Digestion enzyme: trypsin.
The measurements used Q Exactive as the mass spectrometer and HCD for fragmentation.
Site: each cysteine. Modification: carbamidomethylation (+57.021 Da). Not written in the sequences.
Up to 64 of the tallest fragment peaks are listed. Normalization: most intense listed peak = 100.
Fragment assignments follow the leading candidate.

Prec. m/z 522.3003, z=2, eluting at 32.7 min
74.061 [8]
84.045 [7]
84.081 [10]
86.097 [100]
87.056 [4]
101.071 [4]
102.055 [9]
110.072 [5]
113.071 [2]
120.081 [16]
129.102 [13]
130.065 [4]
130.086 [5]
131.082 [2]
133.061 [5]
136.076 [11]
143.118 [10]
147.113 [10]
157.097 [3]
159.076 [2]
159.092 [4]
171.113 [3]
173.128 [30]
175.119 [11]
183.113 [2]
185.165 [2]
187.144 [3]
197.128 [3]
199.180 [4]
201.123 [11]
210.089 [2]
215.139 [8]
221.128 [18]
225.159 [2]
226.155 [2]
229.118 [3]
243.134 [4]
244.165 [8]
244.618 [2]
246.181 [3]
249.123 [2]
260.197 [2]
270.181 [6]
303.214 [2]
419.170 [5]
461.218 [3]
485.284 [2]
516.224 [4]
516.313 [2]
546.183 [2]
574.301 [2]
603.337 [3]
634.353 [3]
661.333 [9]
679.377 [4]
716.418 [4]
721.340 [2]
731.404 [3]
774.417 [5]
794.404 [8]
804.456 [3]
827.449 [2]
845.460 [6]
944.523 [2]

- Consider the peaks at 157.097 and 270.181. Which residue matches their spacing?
  The residue matching the gap of 113.084 is leucine or isoleucine (L/I), residue mass 113.084.

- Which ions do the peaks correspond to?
  147.113 is y1 +K, 244.165 is y2 +P, 461.218 is y4 +GC, 574.301 is y5 +L, 661.333 is y6 +S, 774.417 is y7 +I, 944.523 is y9 +GI, 157.097 is b2 +VG, 270.181 is b3 +I, 130.086 is y1-NH3, 226.155 is y2-H2O, 129.102 is a2, 84.081 is imm. K-NH3, 86.097 is imm. L/I

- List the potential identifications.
  1. VGIISLGCPK [0.99]

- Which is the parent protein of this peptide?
  Ribosomal protein uS12 methylthiotransferase RimO (rimO, A3DDZ7, Acetivibrio thermocellus), residues 5 to 14.